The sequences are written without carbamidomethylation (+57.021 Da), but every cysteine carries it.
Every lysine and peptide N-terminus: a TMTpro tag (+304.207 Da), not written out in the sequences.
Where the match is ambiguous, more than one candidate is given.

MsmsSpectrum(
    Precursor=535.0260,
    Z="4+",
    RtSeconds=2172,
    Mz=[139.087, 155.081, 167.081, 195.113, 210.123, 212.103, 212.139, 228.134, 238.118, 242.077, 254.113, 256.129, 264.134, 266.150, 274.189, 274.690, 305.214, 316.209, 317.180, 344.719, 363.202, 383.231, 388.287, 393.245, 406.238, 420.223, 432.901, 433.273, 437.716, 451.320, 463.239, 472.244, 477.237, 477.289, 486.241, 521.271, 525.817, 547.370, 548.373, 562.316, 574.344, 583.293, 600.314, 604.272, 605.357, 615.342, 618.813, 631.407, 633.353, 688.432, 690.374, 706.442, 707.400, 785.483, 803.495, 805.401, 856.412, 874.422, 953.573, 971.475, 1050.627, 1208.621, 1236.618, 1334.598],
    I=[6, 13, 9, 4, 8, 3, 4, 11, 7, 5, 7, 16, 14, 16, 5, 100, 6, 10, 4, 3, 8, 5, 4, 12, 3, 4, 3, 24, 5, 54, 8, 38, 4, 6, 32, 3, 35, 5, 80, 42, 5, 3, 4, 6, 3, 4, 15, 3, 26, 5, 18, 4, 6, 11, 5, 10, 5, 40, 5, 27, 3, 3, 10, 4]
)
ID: QEAGDS(+79.97)PPPAPGTPK
Match probability: 80%
Lower-ranked matches: QEAGDSPPPAPGT(+79.97)PK [20%]
Localization is not certain.
Organism: Homo sapiens
Fragment matches for the leading candidate: 451.32 is y1, 548.37 is y2, 274.69 is y2^2, 706.44 is y4, 803.50 is y5, 433.27 is b1, 562.32 is b2, 633.35 is b3, 690.37 is b4, 805.40 is b5, 1334.60 is b10, 631.41 is y3-H2O, 316.21 is y3-H2O^2, 688.43 is y4-H2O, 344.72 is y4-H2O^2, 785.48 is y5-H2O, 393.25 is y5-H2O^2, 953.57 is y7-H2O, 477.29 is y7-H2O^2, 1050.63 is y8-H2O, 525.82 is y8-H2O^2, 574.34 is y9-H2O^2, 615.34 is b3-H2O, 874.42 is b6-H3PO4, 971.48 is b7-H3PO4, 1236.62 is b10-H3PO4, 605.36 is a3, 155.08 is internal-PG, 195.11 is internal-PP, 238.12 is internal-PGT-H2O, 256.13 is internal-PGT, 266.15 is internal-PPA, 363.20 is internal-PPPA, 420.22 is internal-PPAPG, 521.27 is internal-PPAPGT, 305.21 is whole tag

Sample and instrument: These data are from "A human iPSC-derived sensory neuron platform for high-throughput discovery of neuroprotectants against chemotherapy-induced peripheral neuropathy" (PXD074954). Sampled organism(s): Homo sapiens. Sample conditions: run type: fraction series; extract: Fe-NTA phosphopeptide enrichment; fraction: 11. Protease used: trypsin. Instrument: Orbitrap Ascend; fragmentation: HCD.